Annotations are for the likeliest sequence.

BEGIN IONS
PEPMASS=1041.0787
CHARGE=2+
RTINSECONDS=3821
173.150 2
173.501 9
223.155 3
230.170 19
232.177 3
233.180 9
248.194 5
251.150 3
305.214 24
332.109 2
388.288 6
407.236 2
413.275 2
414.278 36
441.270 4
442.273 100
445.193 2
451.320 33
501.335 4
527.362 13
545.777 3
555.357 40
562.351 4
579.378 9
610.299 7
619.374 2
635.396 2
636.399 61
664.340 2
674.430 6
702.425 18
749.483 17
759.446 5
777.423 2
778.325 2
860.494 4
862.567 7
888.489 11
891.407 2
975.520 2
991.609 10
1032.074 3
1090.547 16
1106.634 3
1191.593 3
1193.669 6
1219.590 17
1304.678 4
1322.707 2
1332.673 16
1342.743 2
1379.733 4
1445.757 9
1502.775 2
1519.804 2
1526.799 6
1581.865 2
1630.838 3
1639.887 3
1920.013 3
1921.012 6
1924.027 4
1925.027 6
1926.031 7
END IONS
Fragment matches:
tag ion 305.214
ESD internal 332.109
a1 414.278
b1 442.273
SDEL internal 445.193
y1 451.320
a2 527.362
b7^2+ 545.777
b2 555.357
y2-NH3 562.351
y2 579.378
b8^2+ 610.299
y3-NH3 619.374
y3 636.399
a3 674.430
b3 702.425
y4 749.483
b4 759.446
a5 860.494
y5 862.567
b5 888.489
b6 975.520
y6 991.609
prec-H2O^2+ 1032.074
b7 1090.547
y7 1106.634
a8 1191.593
y8 1193.669
b8 1219.590
a9 1304.678
y9 1322.707
b9 1332.673
y10 1379.733
b10 1445.757
b11 1502.775
y11 1526.799
b12 1630.838
y12 1639.887
First choice: (+304.21)-HIFGESDELIGQK(+304.21) (prob. 99%)
Molecular formula: C81[13C]14H151N19[15N]4O28
Monoisotopic mass: 2080.1450 Da
Error: -1.0 ppm
Bond coverage: 12 of 12
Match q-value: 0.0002
Order taken from the database: none

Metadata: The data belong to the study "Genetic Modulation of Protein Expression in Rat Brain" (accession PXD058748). This one is from Rattus norvegicus. Conditions of this sample: material: whole brain. Digest: trypsin. Instrument = Orbitrap Fusion; fragmentation = HCD.